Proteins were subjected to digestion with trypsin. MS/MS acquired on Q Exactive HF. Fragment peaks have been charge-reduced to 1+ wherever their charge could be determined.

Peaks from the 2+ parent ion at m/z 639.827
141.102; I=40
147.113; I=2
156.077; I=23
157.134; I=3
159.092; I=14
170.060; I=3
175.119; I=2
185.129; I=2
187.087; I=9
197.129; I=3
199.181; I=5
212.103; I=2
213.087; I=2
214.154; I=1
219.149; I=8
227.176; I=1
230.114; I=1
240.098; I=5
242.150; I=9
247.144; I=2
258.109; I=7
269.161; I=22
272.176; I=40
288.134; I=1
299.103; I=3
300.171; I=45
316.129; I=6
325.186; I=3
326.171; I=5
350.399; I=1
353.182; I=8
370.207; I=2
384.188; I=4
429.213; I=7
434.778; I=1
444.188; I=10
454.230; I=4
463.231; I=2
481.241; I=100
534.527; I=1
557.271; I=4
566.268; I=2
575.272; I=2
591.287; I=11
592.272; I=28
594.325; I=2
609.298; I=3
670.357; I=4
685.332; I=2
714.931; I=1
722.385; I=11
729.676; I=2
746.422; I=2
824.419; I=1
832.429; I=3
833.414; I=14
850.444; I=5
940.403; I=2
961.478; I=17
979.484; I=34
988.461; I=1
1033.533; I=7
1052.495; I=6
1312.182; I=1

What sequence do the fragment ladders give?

A neutral mass of 1277.639 Da follows from the precursor at m/z 639.827 with charge 2+.

From a start of water plus a proton (19.018), the y ions read from the C-terminal end:
y1 156.077: +137.059 = H
y2 269.161: +113.084 = L/I
y3 384.188: +115.027 = D
y4 481.241: +97.053 = P
y5 609.298: +128.057 = Q
y6 722.385: +113.087 = L/I
y7 850.444: +128.059 = Q
y8 979.484: +129.040 = E
Beyond the last y ion, up to the whole peptide (MH+): 299.16 = a mass that would fit L/I + W

b ions in order from the N-terminus, measured from a proton (1.007):
b2 300.171: +299.164 = a mass that would fit L/I + W
b3 429.213: +129.042 = E
b4 557.271: +128.058 = Q
b5 670.357: +113.086 = L/I

Reading, N- to C-terminus: <gap 299.164>EQLQPDLH (unresolved stretches are given as masses). L = Leu or Ile.

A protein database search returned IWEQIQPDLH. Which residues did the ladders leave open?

- IW: calculated 299.163, observed 299.164
Whole peptide: calculated 1277.640 Da, measured 1277.639.

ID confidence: 0.99
What each peak is:
156.077: y1
159.092: imm W
213.087: internal PD
214.154: internal QI-28
230.114: internal EQ-28
240.098: internal EQ-18
242.150: internal QI
258.109: internal EQ
269.161: y2
272.176: a2
288.134: internal WE-28
300.171: b2
316.129: internal WE
326.171: internal PDL
353.182: y6-17^2
370.207: internal QIQ
384.188: y3
429.213: b3
444.188: internal WEQ
454.230: internal IQPD
463.231: y4-18
481.241: y4
557.271: b4
591.287: y5-18
592.272: y5-17
609.298: y5
670.357: b5
722.385: y6
832.429: y7-18
833.414: y7-17
850.444: y7
961.478: y8-18
979.484: y8